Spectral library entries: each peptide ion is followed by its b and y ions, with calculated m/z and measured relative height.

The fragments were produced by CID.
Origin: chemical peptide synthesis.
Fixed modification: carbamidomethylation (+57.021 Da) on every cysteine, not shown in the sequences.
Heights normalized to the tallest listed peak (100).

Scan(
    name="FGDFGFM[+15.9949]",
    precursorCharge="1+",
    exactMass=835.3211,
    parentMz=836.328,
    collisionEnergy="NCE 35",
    mz_array=np.array([313.122, 320.124, 370.143, 467.193, 517.212, 524.214, 632.238, 671.282, 689.260]),
    intensity_array=np.array([12, 5, 16, 11, 20, 18, 13, 100, 4]),
    assignment=["y2", "b3", "y3", "b4", "y4", "b5", "y5", "b6", "y6"]
)

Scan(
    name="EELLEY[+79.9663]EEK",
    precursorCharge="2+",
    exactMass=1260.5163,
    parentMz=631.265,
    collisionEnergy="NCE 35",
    mz_array=np.array([259.092, 276.155, 372.177, 405.198, 445.681, 485.261, 502.223, 566.744, 614.303, 648.228, 777.270, 857.333, 890.354, 986.375, 1003.438, 1115.418]),
    intensity_array=np.array([6, 3, 8, 5, 12, 5, 26, 2, 10, 56, 100, 1, 49, 3, 15, 4]),
    assignment=["b2", "y2", "b3", "y3", "y6^2", "b4", "y7^2", "y8^2", "b5", "y4", "y5", "b6", "y6", "b7", "y7", "b8"]
)

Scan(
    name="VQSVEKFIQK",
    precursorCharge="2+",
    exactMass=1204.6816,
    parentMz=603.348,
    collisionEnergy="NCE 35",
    mz_array=np.array([228.134, 275.171, 315.166, 388.255, 396.734, 414.235, 446.269, 466.266, 489.785, 530.295, 535.324, 543.277, 553.814, 663.419, 671.372, 792.461, 818.441, 891.530, 931.525, 978.562, 1059.583]),
    intensity_array=np.array([22, 7, 7, 7, 3, 1, 1, 1, 43, 3, 20, 6, 28, 21, 3, 29, 8, 17, 19, 100, 17]),
    assignment=["b2", "y2", "b3", "y3", "y6^2", "b4", "y7^2", "b8^2", "y8^2", "b9^2", "y4", "b5", "y9^2", "y5", "b6", "y6", "b7", "y7", "b8", "y8", "b9"]
)

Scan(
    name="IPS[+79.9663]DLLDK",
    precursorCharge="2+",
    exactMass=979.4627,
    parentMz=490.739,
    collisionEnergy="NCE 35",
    mz_array=np.array([147.113, 211.144, 244.658, 262.140, 302.171, 375.224, 378.142, 385.670, 434.197, 603.335, 606.253, 719.338, 770.333, 834.365, 867.386]),
    intensity_array=np.array([3, 6, 4, 9, 1, 7, 3, 8, 100, 3, 5, 3, 13, 6, 15]),
    assignment=["y1", "b2", "y4^2", "y2", "y5^2", "y3", "b3", "y6^2", "y7^2", "y5", "b5", "b6", "y6", "b7", "y7"]
)

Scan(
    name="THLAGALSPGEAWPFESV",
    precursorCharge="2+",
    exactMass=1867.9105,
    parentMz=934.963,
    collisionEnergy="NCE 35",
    mz_array=np.array([334.161, 352.198, 423.235, 480.257, 481.229, 551.294, 578.282, 646.325, 664.378, 694.852, 751.410, 764.361, 768.386, 832.907, 835.398, 848.462, 876.423, 905.484, 1021.463, 1034.526, 1105.564, 1118.515, 1205.547, 1291.643, 1318.631, 1389.668, 1446.690, 1535.764]),
    intensity_array=np.array([2, 1, 3, 1, 2, 5, 85, 5, 22, 1, 49, 27, 3, 15, 6, 2, 22, 3, 1, 10, 23, 46, 19, 100, 2, 2, 2, 3]),
    assignment=["y3", "b3", "b4", "b5", "y4", "b6", "y5", "b13^2", "b7", "b14^2", "b8", "y6", "b15^2", "b16^2", "y7", "b9", "b17^2", "b10", "y9", "b11", "b12", "y10", "y11", "b13", "y12", "y13", "y14", "b15"]
)

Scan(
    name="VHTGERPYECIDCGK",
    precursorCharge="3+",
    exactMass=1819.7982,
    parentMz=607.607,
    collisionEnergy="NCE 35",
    mz_array=np.array([237.135, 338.182, 364.165, 479.192, 571.236, 592.276, 649.287, 729.328, 742.319, 752.307, 792.843, 837.854]),
    intensity_array=np.array([23, 3, 16, 1, 3, 2, 2, 4, 34, 1, 100, 3]),
    assignment=["b2", "b3", "y3", "y4", "y9^2", "y5", "y10^2", "b12^2", "y12^2", "y6", "y13^2", "b14^2"]
)

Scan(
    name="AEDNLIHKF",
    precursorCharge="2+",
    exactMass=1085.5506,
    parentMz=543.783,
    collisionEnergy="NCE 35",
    mz_array=np.array([166.086, 201.087, 294.181, 316.114, 386.229, 397.196, 430.157, 431.240, 443.743, 461.243, 508.264, 656.325, 657.408, 771.451, 793.384, 886.478, 921.479]),
    intensity_array=np.array([9, 22, 54, 16, 14, 9, 15, 75, 100, 45, 30, 11, 18, 24, 49, 49, 11]),
    assignment=["y1", "b2", "y2", "b3", "y6^2", "b7^2", "b4", "y3", "y7^2", "b8^2", "y8^2", "b6", "y5", "y6", "b7", "y7", "b8"]
)